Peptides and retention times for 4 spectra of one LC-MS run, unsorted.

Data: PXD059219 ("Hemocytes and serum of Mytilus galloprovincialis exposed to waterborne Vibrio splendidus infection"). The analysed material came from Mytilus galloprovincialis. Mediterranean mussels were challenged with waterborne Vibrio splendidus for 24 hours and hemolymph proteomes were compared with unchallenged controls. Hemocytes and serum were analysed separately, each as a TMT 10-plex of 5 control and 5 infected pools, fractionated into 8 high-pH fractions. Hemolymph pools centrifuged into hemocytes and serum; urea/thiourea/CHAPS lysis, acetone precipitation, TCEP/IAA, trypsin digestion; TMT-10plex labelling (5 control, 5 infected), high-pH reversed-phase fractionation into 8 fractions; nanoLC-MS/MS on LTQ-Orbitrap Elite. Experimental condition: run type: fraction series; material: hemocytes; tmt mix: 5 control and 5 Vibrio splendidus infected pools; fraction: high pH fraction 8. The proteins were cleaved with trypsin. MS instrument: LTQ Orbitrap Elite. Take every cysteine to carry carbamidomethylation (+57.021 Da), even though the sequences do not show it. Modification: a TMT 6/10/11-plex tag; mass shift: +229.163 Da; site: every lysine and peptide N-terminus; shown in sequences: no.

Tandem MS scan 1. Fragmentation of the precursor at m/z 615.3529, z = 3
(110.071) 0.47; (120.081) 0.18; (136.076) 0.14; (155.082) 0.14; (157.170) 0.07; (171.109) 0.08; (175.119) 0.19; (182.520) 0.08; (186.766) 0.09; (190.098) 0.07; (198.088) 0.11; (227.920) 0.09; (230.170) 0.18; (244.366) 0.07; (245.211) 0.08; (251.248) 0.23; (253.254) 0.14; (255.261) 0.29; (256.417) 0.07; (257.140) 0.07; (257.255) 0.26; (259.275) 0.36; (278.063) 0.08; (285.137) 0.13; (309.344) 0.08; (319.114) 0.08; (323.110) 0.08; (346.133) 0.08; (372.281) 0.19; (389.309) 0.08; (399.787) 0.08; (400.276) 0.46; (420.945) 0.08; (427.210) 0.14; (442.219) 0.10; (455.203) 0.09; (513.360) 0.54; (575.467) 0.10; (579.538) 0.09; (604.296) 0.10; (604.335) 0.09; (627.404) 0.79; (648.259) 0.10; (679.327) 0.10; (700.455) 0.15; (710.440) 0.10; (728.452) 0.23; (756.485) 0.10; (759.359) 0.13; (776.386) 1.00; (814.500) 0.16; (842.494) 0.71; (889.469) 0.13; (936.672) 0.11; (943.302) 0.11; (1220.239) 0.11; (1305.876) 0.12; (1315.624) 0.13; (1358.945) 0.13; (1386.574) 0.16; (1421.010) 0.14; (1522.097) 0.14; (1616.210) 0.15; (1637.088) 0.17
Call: GLLNTNILPGYHFR
Chance of being right: 99%
Assigned peaks: 175.119 -> y1; 679.327 -> y5; 776.386 -> y6; 889.469 -> y7; 400.276 -> b2; 513.360 -> b3; 627.404 -> b4; 728.452 -> b5; 842.494 -> b6; 442.219 -> y3-NH3; 604.296 -> y4-H2O; 759.359 -> y6-NH3; 710.440 -> b5-H2O; 372.281 -> a2; 700.455 -> a5; 814.500 -> a6; 155.082 -> internal-PG; 257.140 -> internal-HF-CO; 285.137 -> internal-HF; 455.203 -> internal-PGYH; 110.071 -> immonium H; 120.081 -> immonium F; 136.076 -> immonium Y; 230.170 -> cleaved tag
Eluted at 134.8 min

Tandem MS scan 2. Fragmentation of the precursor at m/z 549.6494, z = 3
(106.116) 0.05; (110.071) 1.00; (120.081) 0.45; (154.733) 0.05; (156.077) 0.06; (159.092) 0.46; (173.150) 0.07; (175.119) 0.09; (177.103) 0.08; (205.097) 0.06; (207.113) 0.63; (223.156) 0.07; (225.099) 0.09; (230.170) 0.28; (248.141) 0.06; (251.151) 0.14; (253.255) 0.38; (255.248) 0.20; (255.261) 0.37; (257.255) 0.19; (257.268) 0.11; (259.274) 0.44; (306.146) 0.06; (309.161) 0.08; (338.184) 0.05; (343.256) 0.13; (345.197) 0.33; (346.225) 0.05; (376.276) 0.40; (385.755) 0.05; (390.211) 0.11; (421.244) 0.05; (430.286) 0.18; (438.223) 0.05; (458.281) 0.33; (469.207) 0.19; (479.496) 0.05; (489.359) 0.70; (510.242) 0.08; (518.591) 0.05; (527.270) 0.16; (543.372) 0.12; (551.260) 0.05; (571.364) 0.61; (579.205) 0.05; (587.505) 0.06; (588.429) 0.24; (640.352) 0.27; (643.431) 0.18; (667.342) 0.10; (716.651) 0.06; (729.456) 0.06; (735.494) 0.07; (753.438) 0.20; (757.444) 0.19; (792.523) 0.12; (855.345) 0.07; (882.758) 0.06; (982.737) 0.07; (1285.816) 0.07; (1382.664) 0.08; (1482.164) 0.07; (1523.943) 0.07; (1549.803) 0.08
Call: DLIWHLIHSQR
Chance of being right: 99%
Assigned peaks: 175.119 -> y1; 390.211 -> y3; 527.270 -> y4; 640.352 -> y5; 753.438 -> y6; 345.197 -> b1; 458.281 -> b2; 571.364 -> b3; 757.444 -> b4; 510.242 -> y4-NH3; 430.286 -> a2; 543.372 -> a3; 338.184 -> internal-IHS; 110.071 -> immonium H; 159.092 -> immonium W; 230.170 -> cleaved tag
Eluted at 123.0 min

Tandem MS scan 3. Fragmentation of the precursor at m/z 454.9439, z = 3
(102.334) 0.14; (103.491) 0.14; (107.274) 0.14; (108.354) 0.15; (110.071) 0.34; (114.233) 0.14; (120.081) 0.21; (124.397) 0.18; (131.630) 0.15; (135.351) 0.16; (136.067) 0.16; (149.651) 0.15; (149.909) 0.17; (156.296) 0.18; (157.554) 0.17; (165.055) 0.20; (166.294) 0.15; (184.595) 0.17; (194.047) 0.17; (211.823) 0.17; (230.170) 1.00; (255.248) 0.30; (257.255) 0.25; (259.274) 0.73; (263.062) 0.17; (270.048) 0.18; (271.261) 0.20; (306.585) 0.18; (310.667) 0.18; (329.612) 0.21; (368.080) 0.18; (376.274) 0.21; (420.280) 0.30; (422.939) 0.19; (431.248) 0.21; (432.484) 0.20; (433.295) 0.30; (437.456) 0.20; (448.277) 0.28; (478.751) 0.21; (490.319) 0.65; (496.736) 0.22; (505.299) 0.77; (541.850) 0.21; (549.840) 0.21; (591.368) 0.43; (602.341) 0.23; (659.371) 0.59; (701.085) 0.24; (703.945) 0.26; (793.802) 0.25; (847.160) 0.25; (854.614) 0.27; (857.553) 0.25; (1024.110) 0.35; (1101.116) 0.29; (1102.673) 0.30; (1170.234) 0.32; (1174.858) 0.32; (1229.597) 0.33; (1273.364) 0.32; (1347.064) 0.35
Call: AFGPGLTGGK
Chance of being right: 99%
Assigned peaks: 376.274 -> y1; 433.295 -> y2; 490.319 -> y3; 591.368 -> y4; 448.277 -> b2; 505.299 -> b3; 602.341 -> b4; 659.371 -> b5; 420.280 -> a2; 120.081 -> immonium F; 230.170 -> cleaved tag
Eluted at 100.7 min

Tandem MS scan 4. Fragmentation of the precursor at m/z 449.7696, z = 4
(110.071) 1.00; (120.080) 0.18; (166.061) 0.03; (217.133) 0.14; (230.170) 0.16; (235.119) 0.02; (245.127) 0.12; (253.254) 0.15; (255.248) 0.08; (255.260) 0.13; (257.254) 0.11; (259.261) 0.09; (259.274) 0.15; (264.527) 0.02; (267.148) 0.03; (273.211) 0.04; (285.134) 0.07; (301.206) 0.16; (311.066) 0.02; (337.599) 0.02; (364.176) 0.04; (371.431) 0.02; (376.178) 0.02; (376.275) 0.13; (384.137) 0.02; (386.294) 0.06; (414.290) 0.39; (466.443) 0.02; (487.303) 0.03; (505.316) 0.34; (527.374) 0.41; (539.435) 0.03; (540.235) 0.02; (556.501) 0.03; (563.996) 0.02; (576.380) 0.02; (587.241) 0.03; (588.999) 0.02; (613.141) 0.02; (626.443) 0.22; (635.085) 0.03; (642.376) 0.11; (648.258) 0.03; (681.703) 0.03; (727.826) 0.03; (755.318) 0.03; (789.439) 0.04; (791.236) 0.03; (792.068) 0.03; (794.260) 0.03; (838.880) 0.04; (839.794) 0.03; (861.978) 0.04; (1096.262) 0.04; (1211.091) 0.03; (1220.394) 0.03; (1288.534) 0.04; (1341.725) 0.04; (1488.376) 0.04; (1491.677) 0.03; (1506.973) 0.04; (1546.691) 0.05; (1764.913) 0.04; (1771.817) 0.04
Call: AILVHPFFHEK
Chance of being right: 90%
Assigned peaks: 376.275 -> y1; 505.316 -> y2; 642.376 -> y3; 789.439 -> y4; 301.206 -> b1; 414.290 -> b2; 527.374 -> b3; 626.443 -> b4; 487.303 -> y2-H2O; 273.211 -> a1; 386.294 -> a2; 217.133 -> internal-PF-CO; 235.119 -> internal-HP; 245.127 -> internal-PF; 285.134 -> internal-FH; 110.071 -> immonium H; 120.080 -> immonium F; 230.170 -> cleaved tag
Eluted at 102.8 min